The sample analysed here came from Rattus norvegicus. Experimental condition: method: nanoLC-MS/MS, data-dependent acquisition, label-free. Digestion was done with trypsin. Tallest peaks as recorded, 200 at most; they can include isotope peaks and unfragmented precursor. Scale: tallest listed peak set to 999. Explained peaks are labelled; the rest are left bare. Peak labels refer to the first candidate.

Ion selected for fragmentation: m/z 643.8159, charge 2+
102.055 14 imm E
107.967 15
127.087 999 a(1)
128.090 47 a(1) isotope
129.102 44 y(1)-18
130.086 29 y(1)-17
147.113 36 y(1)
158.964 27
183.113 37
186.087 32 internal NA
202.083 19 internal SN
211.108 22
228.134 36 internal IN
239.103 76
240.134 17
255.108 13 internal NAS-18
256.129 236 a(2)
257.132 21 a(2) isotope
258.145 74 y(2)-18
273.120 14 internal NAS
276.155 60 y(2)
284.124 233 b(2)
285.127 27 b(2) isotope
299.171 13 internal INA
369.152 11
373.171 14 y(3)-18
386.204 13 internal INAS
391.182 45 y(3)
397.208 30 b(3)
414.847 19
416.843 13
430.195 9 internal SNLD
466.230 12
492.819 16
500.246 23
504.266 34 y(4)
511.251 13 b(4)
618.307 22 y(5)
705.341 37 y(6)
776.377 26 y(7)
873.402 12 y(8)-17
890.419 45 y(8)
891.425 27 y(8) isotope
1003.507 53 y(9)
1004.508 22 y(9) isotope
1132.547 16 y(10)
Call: [Carbamidomethyl]-PEINASNLDEK
Estimated confidence: 0.85
Calculated mass: 1285.6150 Da | Explained intensity: 89% | Bonds covered: 10 of 10 | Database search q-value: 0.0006 | Organism: Rattus norvegicus | Observed mass: 1285.617 Da | Residues the ladder does not order: none